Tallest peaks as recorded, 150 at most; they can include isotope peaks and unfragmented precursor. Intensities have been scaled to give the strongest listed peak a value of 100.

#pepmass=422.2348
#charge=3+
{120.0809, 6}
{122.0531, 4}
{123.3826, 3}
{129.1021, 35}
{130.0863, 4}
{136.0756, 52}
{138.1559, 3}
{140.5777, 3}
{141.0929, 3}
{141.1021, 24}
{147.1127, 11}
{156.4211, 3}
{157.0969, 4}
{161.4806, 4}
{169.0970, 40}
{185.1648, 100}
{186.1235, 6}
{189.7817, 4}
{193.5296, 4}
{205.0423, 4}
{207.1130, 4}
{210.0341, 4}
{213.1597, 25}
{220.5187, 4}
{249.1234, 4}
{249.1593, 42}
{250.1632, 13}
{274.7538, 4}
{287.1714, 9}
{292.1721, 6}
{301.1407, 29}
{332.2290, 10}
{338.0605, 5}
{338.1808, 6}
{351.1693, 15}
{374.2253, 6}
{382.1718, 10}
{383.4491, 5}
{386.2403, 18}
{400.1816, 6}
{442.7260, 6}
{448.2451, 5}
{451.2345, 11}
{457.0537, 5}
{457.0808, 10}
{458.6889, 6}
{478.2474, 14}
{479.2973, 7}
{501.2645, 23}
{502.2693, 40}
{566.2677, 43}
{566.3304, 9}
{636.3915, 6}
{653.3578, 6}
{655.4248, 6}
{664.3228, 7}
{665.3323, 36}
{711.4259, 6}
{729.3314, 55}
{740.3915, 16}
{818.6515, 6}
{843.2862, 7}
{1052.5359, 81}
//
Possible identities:
1) VIPAGSSSSFGKK - very strong
Modified residues: none
Precursor error: +0.2 ppm
Matched intensity: 35%
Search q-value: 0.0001
Protein match: Small ribosomal subunit protein uS17z (RPS11A, P16181)
Protein positions: 143-155
Precursor neutral mass: 1263.683 Da
Ion assignments:
ion	m/z
immonium F	120.08
y1-18	129.10
y1-17	130.09
y1	147.11
a2	185.16
b2	213.16
y3	332.23
int PAGSS	400.18
y9^2	442.73
y10^2	478.25
y4	479.30
y5	566.33
y6	653.36
y7	740.39
y11	1052.54

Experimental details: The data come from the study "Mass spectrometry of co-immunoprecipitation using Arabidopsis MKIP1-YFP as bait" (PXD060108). Organism: Arabidopsis thaliana. The digesting enzyme was trypsin. Acquired on Q Exactive. These are deconvoluted peaks, so an ion of higher charge, the precursor included, can appear at its 1+ m/z.